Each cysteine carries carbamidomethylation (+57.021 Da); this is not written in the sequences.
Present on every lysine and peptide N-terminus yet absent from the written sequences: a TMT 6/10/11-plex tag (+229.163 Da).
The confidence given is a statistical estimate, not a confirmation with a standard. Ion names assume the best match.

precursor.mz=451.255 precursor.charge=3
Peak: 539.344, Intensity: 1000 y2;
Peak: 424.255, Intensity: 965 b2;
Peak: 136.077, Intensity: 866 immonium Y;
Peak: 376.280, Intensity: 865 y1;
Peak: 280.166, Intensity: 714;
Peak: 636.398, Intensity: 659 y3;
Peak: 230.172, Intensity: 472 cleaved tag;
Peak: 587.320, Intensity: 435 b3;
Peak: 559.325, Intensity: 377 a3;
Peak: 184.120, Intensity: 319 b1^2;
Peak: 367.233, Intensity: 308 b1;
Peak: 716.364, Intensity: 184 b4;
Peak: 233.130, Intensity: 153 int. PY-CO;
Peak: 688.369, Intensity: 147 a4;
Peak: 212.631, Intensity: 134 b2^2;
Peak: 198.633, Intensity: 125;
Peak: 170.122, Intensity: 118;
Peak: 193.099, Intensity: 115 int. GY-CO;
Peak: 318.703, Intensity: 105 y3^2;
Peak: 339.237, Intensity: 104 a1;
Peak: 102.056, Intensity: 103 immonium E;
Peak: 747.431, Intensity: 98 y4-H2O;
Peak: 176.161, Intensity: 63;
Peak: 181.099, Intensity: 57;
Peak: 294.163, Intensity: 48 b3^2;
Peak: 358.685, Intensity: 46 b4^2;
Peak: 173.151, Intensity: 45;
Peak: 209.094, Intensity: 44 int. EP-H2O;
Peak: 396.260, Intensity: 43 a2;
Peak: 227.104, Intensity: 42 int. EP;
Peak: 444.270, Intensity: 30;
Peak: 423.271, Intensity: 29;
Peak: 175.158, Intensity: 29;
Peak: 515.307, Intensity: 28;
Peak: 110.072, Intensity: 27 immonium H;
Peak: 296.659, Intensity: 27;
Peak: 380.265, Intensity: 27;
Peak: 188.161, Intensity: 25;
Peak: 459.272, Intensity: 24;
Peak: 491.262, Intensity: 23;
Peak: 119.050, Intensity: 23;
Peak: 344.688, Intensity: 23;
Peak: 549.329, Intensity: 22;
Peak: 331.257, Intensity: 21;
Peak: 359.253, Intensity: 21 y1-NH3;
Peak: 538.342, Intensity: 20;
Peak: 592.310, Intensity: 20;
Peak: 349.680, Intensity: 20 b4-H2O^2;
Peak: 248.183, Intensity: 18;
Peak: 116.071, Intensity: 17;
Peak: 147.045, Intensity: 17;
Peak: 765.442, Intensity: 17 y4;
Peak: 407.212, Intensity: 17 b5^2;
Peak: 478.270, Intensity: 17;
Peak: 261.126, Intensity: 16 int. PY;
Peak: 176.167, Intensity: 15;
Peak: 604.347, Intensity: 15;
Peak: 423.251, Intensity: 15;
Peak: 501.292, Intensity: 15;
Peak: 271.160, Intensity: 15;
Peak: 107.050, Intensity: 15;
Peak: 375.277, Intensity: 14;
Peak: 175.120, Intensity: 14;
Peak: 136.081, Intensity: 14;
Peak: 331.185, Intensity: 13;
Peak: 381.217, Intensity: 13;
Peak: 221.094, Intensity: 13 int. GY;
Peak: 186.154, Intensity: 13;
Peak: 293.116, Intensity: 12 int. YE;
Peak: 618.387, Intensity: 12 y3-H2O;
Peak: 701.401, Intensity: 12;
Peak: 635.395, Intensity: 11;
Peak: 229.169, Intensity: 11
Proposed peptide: HGYEPYK
ID confidence: 98%
PTMs: only the fixed ones
Monoisotopic mass: 1350.7338 Da
Backbone bonds with an ion: 6 of 6
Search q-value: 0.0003
From protein: Large ribosomal subunit assembly factor BipA (bipA, B8FWE0)
Observed mass: 1350.743 Da
Cleavage: one end was not made by the enzyme
Order not shown by the fragments: none

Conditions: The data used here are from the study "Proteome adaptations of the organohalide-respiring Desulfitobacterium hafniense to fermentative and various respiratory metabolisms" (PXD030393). Sample species: Desulfitobacterium hafniense DCB-2. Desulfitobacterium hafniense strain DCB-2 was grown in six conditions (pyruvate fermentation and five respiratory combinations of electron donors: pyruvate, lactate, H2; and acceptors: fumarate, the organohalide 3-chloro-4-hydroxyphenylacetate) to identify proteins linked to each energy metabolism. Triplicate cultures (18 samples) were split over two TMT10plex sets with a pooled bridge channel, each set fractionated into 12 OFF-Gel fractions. Recorded for this sample: strain: DCB-2; material: cells; extract: OFF-Gel peptide fraction; fraction: 09. Proteins were cut into peptides with trypsin. For these measurements the instrument was Orbitrap Fusion Lumos and fragmentation was done by HCD.